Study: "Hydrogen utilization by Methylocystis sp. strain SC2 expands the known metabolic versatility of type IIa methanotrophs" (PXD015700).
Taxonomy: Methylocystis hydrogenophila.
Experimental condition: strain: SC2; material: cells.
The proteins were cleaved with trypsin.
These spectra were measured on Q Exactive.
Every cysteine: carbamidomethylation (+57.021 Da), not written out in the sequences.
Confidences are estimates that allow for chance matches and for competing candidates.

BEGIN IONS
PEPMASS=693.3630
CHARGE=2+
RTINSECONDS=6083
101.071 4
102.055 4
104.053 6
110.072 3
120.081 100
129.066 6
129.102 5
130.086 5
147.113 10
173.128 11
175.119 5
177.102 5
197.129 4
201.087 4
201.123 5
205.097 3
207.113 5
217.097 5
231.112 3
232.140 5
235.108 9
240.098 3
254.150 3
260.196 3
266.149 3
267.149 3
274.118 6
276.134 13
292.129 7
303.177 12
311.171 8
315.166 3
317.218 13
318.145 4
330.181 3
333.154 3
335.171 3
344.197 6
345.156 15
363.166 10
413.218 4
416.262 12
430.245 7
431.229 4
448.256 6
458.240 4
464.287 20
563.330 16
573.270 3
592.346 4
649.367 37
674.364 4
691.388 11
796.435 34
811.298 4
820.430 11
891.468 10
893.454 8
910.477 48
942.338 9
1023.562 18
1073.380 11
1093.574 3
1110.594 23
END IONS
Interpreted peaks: 147.113 [y1 +K] | 260.196 [y2 +L] | 317.218 [y3 +G] | 464.287 [y4 +F] | 592.346 [y5 +Q] | 649.367 [y6 +G] | 796.435 [y7 +F] | 910.477 [y8 +N] | 1023.562 [y9 +L] | 1110.594 [y10 +S] | 129.066 [b2 +AG] | 276.134 [b3 +F] | 363.166 [b4 +S] | 129.102 [y1-18] | 130.086 [y1-17] | 893.454 [y8-17] | 1093.574 [y10-17] | 345.156 [b4-18] | 458.240 [b5-18] | 573.270 [b6-17] | 101.071 [a2] | 335.171 [a4] | 173.128 [int. SL-28] | 177.102 [int. GF-28] | 201.123 [int. SL] | 205.097 [int. GF] | 207.113 [int. FS-28] | 217.097 [int. FS-18] | 235.108 [int. FS] | 274.118 [int. GFS-18] | 292.129 [int. GFS] | 315.166 [int. SLN] | 333.154 [int. FGQ] | 120.081 [F immonium]
Assignment: AGFSLNFGQFGLK (high)
Modifications: none
Calculated mass: 1384.7139 Da
Precursor error: -1.8 ppm
Backbone bonds with an ion: 11 of 12
From protein: Large ribosomal subunit protein uL16 (rplP, A0A3G8M7B5)
Residues: 23-35